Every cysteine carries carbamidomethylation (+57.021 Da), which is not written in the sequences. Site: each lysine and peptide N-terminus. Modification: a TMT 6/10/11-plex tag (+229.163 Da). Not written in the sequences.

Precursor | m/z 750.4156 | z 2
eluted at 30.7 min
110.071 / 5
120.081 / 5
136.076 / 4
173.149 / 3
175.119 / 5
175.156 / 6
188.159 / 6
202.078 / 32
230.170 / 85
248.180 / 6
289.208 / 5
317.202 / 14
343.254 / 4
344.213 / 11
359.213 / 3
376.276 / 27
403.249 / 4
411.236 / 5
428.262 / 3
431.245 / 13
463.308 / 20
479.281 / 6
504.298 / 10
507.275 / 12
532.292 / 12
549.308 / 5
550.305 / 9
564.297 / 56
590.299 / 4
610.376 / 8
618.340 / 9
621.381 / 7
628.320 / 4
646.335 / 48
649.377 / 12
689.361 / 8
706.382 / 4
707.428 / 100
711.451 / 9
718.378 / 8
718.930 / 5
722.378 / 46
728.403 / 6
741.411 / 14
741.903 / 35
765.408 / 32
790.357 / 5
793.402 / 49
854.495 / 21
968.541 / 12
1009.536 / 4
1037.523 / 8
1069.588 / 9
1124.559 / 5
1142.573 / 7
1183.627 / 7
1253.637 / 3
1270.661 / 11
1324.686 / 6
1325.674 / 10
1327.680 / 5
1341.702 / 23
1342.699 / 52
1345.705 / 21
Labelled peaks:
ion	m/z
immonium F	120.081
tag ion	230.170
a1	289.208
b1	317.202
y1	376.276
a2	403.249
b2	431.245
y2	463.308
a3	504.298
b3	532.292
y3	610.376
a4	618.340
b4-H2O	628.320
b4	646.335
y4	707.428
p-H2O^2	741.411
p-NH3^2	741.903
a5	765.408
b5	793.402
y5	854.495
y6	968.541
a7	1009.536
b7	1037.523
y7	1069.588
b8	1124.559
y8	1183.627
Suggested sequence: SNTNFPFSK
Certainty: near certain
PTMs: only the fixed ones | Formula: C63[13C]8H108N14[15N]2O19 | Theoretical neutral mass: 1498.8186 Da | Precursor error: -1.3 ppm | Share of listed intensity explained: 56% | Backbone bonds with an ion: 8 of 8 | From protein: T9SS type B sorting domain-containing protein (EU348_08515, A0A411DLG8) | Location: 105-113 | Residues whose order the peaks leave open: none

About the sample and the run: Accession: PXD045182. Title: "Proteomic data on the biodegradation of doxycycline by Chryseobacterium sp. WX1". Sample source (organism): Chryseobacterium sp. P567. Experimental condition: strain: WX1; material: cells; time: 24 h; medium: doxycycline degradation medium. Protease: trypsin. Measured on Orbitrap Exploris 480 (HCD).